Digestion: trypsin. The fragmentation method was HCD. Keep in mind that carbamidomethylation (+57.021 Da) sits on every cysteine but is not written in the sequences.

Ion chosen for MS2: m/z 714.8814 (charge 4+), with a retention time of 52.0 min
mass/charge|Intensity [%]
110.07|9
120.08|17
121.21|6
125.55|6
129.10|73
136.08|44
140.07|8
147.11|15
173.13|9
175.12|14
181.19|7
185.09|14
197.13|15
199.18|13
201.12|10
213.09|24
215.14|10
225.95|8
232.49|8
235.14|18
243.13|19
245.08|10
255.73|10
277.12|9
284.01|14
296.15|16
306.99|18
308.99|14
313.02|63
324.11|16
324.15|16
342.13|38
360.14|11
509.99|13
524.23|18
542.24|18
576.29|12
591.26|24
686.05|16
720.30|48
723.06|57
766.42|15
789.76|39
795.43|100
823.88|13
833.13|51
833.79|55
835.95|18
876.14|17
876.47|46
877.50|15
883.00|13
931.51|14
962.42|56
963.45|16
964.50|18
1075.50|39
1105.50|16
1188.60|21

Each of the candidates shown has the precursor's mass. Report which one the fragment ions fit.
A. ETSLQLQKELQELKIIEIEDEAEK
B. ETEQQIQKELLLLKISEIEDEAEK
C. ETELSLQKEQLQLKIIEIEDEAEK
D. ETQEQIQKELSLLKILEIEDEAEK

C, peptide ETELSLQKEQLQLKIIEIEDEAEK. b and y ion matches: 7 for A, 7 for B, 14 for C and 7 for D.

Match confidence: high
Assigned peaks: 795.43 is y20+++ | 129.10 is y1-H2O | 962.42 is y8 | 833.13 is y21+++ | 720.30 is y6 | 876.47 is y22+++ iso1 | 1075.50 is y9 | 342.13 is b3-H2O | 591.26 is y5 | 213.09 is b2-H2O | 1188.60 is y10 | 243.13 is int(EL) | 964.50 is y16++ | 542.24 is b5-H2O | 835.95 is y14++ | 876.14 is y22+++ | 686.05 is y17+++ | 766.42 is y19+++ | 147.11 is y1 | 883.00 is b15-NH3++ | 360.14 is b3 | 201.12 is int(LS) | 215.14 is int(EL-CO) | 245.08 is int(ED) | 173.13 is int(LS-CO)